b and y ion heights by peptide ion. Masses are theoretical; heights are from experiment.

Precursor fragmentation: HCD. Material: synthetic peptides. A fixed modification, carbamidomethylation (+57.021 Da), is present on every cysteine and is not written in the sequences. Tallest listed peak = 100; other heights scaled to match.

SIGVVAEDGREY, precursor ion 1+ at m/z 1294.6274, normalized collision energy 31
201.123	2	b2+
258.145	7	b3+
357.213	10	b4+
456.282	3	b5+
467.225	3	y3+
524.246	100	y4+
639.273	17	y5+
656.361	1	b7+
768.316	1	y6+
771.388	1	b8+
839.353	5	y7+
938.421	2	y8+
984.511	11	b10+
1094.511	3	y10+
1113.553	9	b11+

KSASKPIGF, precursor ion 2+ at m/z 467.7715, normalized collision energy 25
166.086	15	y1+
216.134	21	b2+
223.108	25	y2+
287.171	4	b3+
336.192	2	y3+
356.721	31	b7++
374.203	10	b4+
385.232	15	b8++
433.245	42	y4+
502.298	15	b5+
561.340	6	y5+
648.372	12	y6+
712.435	15	b7+
719.409	33	y7+
769.457	4	b8+
806.441	100	y8+

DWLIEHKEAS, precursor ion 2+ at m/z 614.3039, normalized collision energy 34
106.050	5	y1+
177.087	4	y2+
286.145	2	y5++
302.114	100	b2+
350.667	1	y6++
407.209	3	y7++
415.198	23	b3+
434.225	18	y4+
463.751	7	y8++
526.264	3	b8++
528.282	1	b4+
556.790	4	y9++
561.783	4	b9++
571.283	22	y5+
657.324	1	b5+
700.326	17	y6+
813.410	22	y7+
922.478	1	b7+
926.494	16	y8+

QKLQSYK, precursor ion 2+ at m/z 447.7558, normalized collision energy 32
147.113	100	y1+
257.161	3	b2+
310.176	32	y2+
370.245	10	b3+
383.727	7	y6++
397.208	73	y3+
525.267	30	y4+
638.351	79	y5+
748.399	3	b6+
766.446	8	y6+

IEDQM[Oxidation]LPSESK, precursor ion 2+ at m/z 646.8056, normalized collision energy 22
147.113	5	y1+
234.145	22	y2+
243.134	60	b2+
358.161	13	b3+
363.187	4	y3+
450.219	7	y4+
468.229	9	y8++
486.219	9	b4+
525.742	38	y9++
547.272	100	y5+
590.264	18	y10++
633.255	23	b5+
660.356	31	y6+
746.339	30	b6+
807.392	22	y7+
843.392	3	b7+
935.450	12	y8+
1050.477	94	y9+
1059.466	10	b9+
1179.520	22	y10+

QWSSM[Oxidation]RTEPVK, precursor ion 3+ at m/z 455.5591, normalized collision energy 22
147.113	7	y1+
315.145	2	b2+
343.234	8	y3+
365.216	4	y6++
438.734	9	y7++
482.250	39	y8++
511.722	1	b8++
525.766	100	y9++
573.324	1	y5+
609.782	3	b10++
618.806	8	y10++

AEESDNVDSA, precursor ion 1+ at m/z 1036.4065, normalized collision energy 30
201.087	83	b2+
292.114	12	y3+
330.130	57	b3+
417.162	21	b4+
532.189	55	b5+
646.231	56	b6+
745.300	100	b7+
860.327	10	b8+

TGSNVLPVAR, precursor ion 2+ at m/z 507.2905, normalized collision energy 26
159.076	10	b2+
175.119	2	y1+
246.108	6	b3+
246.156	2	y2+
345.224	1	y3+
360.151	9	b4+
384.740	1	y7++
428.256	3	y8++
442.277	100	y4+
459.220	24	b5+
555.361	90	y5+
572.304	10	b6+
654.430	22	y6+
768.473	16	y7+
855.505	9	y8+
912.526	3	y9+

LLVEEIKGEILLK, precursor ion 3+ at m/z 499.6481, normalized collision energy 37
147.113	100	y1+
187.144	1	y3++
227.175	80	b2+
260.197	77	y2+
326.244	3	b3+
373.281	25	y3+
400.766	17	y7++
455.286	2	b4+
457.308	16	y8++
486.365	21	y4+
506.290	2	b9++
521.829	12	y9++
584.329	7	b5+
586.350	43	y10++
615.408	7	y5+
635.884	49	y11++
672.429	100	y6+
692.427	13	y12++
800.524	80	y7+
825.508	2	b7+
882.529	2	b8+
913.608	31	y8+
1011.572	25	b9+
1042.651	27	y9+
1124.656	7	b10+
1171.693	22	y10+